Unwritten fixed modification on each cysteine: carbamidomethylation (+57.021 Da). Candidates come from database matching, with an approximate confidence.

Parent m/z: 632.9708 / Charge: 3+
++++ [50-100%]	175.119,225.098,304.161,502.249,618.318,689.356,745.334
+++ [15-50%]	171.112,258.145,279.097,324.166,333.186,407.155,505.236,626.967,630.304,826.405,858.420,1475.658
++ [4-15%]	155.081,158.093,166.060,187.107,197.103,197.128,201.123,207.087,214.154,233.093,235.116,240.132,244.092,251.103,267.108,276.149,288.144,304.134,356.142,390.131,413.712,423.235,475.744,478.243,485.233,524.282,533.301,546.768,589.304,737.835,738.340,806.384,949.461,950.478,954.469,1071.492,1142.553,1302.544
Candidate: HSVVTACSTGAHAIGDASR [99%]
Modified residues: only the fixed ones
Error: -0.1 ppm
Share of listed intensity explained: 45%
Protein: 3-oxoacyl-[acyl-carrier-protein] synthase 2 (fabF, Q5LR60)
Specificity: one end was not made by the enzyme
Order not shown by the fragments: H1-S2, A6-C7, S8-T9, G10-A11, G15-D16, A17-S18
Fragment assignments:
m/z 158.093: y_1-NH3
m/z 171.112: int IG
m/z 175.119: y_1
m/z 187.107: int SV
m/z 197.103: a_2
m/z 201.123: int VT
m/z 207.087: b_2-H2O
m/z 225.098: b_2
m/z 244.092: int GDA
m/z 324.166: b_3
m/z 333.186: y_3
m/z 413.712: y_8^2
m/z 423.235: b_4
m/z 505.236: y_5
m/z 524.282: b_5
m/z 618.318: y_6
m/z 626.967: p-H2O^3
m/z 689.356: y_7
m/z 737.835: y_15^2
m/z 738.340: y_15^2+i
m/z 954.469: y_10
m/z 1071.492: b_11
m/z 1142.553: y_12

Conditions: Species listed for the study: Alteromonas macleodii and Ruegeria pomeroyi DSS-3. Sample details: strain: DSS-3; material: cells; medium: acetate. Peptides were generated by digestion with trypsin. Instrument: Orbitrap Fusion.